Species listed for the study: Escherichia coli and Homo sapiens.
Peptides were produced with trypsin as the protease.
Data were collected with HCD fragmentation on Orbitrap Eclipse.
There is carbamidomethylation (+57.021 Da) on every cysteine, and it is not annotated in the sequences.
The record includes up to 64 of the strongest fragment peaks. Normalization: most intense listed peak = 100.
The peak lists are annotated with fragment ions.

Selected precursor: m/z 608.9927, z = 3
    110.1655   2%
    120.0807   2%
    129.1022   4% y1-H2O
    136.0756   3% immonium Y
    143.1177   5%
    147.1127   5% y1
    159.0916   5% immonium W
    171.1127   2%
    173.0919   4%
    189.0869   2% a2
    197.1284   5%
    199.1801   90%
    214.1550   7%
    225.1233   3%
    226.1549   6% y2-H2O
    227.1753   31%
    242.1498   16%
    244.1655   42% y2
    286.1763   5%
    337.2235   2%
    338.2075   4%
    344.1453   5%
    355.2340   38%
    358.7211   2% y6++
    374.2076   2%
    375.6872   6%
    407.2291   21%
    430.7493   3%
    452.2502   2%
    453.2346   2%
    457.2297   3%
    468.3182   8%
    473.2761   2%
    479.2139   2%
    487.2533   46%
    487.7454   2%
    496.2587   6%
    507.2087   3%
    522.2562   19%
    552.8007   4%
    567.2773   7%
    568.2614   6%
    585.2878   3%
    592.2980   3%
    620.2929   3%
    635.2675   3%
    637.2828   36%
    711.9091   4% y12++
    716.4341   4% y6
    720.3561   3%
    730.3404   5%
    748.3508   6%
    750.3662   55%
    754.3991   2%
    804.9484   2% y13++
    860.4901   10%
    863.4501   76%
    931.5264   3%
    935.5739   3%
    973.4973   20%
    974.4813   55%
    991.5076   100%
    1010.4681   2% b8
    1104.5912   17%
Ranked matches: {"SEWPREPQVPLYVPK": "good"}
Molecular formula: C86H129N21O23; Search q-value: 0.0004; From protein: Epidermal growth factor receptor kinase substrate 8-like protein 2 (EPS8L2, Q9H6S3); Protein positions: 404-418; Species: Homo sapiens; Precursor neutral mass: 1823.956 Da; Order not fixed by the main ion series: S1-E2, P4-Q8, P10-V13
Further peaks fit a co-eluting peptide: IIQLLDDYPK, charge 2, m/z 609.34; its peaks: 227.1753 b2 | 355.2340 b3 | 407.2291 y3 | 468.3182 b4 | 522.2562 y4 | 637.2828 y5 | 750.3662 y6 | 863.4501 y7 | 991.5076 y8 | 1104.5912 y9